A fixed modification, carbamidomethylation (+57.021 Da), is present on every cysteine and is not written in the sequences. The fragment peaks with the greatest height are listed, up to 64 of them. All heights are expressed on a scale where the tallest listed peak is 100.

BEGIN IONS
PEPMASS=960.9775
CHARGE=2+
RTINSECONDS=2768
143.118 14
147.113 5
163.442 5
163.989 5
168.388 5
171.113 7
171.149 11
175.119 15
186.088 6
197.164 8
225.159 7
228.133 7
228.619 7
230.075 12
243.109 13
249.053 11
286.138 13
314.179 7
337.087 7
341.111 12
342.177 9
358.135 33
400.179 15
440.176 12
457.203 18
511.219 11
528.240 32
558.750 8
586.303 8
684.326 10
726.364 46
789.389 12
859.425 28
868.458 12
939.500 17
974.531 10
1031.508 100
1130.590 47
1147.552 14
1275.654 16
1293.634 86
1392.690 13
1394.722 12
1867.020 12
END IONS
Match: AVDNQVYVATASPARDDK picked at isotope +1 [90%]
PTMs: none | Molecular formula: C81H130N24O30 | Theoretical neutral mass: 1918.9385 Da | Explained intensity: 66% | Backbone bonds with an ion: 9 of 17 | Neutral mass: 1919.940 Da (M+1 peak)
Peak assignments: y1 at 147.113, y8 at 859.425, y10 at 1031.508, y11 at 1130.590, y12 at 1293.634, y13 at 1392.690, b2 at 171.113, b3 at 286.138, b4 at 400.179, b5 at 528.240, y5-18 at 586.303, y6-17 at 684.326, y12-18 at 1275.654, b5-17 at 511.219, a2 at 143.118, QV internal at 228.133, DN internal at 230.075, NQ internal at 243.109, NQV internal at 342.177, DNQ internal at 358.135, VDNQ internal at 457.203

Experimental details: The sample under study is from Homo sapiens. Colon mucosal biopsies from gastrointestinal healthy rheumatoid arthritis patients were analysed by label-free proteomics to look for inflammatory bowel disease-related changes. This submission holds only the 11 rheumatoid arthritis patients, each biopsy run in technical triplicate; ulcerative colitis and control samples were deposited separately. The sample: material: colon mucosa biopsy; clinical group: rheumatoid arthritis, gastrointestinal healthy; method: label-free LC-MS/MS, Q Exactive Plus, positive DDA. Protease used: trypsin. MS/MS fragmentation: HCD.